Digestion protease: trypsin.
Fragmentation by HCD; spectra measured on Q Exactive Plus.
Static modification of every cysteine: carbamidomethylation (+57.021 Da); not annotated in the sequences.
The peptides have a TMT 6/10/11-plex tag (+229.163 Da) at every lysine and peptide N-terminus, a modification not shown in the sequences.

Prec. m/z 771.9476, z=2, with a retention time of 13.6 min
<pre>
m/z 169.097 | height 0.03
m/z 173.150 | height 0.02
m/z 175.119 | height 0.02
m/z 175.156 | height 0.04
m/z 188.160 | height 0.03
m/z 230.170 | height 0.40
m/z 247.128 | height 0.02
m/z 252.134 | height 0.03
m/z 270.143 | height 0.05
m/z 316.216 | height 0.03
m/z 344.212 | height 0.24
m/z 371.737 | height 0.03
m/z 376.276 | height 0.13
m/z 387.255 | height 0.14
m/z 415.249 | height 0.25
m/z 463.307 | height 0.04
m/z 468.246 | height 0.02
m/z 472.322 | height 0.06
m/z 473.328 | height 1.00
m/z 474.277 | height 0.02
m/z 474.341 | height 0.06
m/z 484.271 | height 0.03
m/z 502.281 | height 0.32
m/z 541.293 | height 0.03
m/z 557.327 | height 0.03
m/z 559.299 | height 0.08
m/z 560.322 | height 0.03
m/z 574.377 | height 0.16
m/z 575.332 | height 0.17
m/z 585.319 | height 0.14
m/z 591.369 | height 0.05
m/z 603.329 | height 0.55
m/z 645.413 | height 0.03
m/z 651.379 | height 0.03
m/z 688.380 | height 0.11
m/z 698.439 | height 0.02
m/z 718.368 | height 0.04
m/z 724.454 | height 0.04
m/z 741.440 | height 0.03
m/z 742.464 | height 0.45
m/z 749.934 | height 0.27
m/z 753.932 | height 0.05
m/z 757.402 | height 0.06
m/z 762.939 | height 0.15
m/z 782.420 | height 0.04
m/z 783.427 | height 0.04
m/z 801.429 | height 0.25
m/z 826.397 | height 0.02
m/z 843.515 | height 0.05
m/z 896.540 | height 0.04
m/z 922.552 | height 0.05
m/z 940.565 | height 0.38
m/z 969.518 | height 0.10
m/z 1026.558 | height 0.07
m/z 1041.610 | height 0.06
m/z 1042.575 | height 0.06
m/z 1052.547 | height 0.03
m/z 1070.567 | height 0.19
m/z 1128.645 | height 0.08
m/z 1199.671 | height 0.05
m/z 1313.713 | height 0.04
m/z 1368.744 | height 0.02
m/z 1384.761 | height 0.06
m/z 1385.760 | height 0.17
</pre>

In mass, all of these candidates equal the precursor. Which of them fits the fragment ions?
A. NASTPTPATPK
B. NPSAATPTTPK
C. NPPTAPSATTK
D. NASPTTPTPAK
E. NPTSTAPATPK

A, sequence NASTPTPATPK. b and y ions matched in the spectrum: 18 for A, 7 for B, 3 for C, 12 for D and 11 for E.

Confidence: confident, 99%
Annotated peaks: [(169.097, "internal-PA"), (230.170, "tag ion"), (252.134, "internal-TPA-H2O"), (270.143, "internal-TPA"), (316.216, "a1"), (344.212, "b1"), (371.737, "y5²⁺"), (376.276, "y1"), (387.255, "a2"), (415.249, "b2"), (468.246, "internal-PTPAT"), (473.328, "y2"), (484.271, "b3-H2O"), (502.281, "b3"), (574.377, "y3"), (575.332, "a4"), (585.319, "b4-H2O"), (603.329, "b4"), (645.413, "y4"), (724.454, "y5-H2O"), (742.464, "y5"), (762.939, "p-H2O²⁺"), (801.429, "b6"), (843.515, "y6"), (922.552, "y7-H2O"), (940.565, "y7"), (969.518, "b8"), (1041.610, "y8"), (1042.575, "a9"), (1052.547, "b9-H2O"), (1070.567, "b9"), (1128.645, "y9"), (1199.671, "y10")]